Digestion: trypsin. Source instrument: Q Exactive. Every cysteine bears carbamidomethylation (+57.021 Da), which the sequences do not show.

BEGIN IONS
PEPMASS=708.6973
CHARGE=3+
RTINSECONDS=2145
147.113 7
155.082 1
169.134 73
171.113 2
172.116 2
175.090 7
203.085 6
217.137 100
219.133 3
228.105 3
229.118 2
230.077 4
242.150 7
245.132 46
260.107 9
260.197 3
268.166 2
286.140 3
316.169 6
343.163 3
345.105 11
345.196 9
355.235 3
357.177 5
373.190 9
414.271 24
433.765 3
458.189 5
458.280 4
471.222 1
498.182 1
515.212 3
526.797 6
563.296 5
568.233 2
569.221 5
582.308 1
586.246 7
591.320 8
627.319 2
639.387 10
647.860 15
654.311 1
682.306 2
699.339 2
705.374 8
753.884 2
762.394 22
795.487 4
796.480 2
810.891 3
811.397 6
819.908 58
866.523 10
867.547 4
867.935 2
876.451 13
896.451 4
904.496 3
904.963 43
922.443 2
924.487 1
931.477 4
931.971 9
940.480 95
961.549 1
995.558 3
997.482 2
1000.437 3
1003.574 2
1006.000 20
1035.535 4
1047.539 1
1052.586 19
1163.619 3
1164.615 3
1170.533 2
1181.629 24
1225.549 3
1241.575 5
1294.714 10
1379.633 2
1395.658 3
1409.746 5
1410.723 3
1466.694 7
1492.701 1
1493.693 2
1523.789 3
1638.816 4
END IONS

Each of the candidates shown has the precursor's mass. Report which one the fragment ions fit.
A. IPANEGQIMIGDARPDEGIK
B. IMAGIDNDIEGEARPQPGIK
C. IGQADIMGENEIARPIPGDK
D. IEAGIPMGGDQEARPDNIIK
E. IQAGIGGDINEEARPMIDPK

Which one? B, IMAGIDNDIEGEARPQPGIK.

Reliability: firm
Identified fragments: y1 147.11, internal-PG 155.08, internal-GI 171.11, internal-MA-CO 175.09, internal-MA 203.09, a2 217.14, internal-ID 229.12, internal-DN 230.08, internal-AGI 242.15, b2 245.13, internal-MAG 260.11, y2 260.20, internal-PGI 268.17, internal-GID 286.14, b3 316.17, internal-IDN 343.16, internal-DND 345.11, a4 345.20, internal-AGID 357.18, b4 373.19, y4 414.27, y8(2+) 433.77, internal-IDND 458.19, y10(2+) 526.80, y11-H2O(2+) 582.31, y11(2+) 591.32, y18(3+) 627.32, y6 639.39, y12(2+) 647.86, y13(2+) 705.37, y14-NH3(2+) 753.88, y14(2+) 762.39, y7 795.49, y7 isotope 796.48, y15-NH3(2+) 811.40, y15(2+) 819.91, y8 866.52, y16-NH3(2+) 867.94, y16(2+) 876.45, y17-NH3(2+) 896.45, y17(2+) 904.96, y18-H2O(2+) 931.48, y18-NH3(2+) 931.97, y18(2+) 940.48, y9 995.56, y19-NH3(2+) 997.48, y19(2+) 1006.00, y10 1052.59, y11-H2O 1163.62, y11-H2O isotope 1164.62, y11 1181.63, y12 1294.71, y13 1409.75, y14 1523.79, y15 1638.82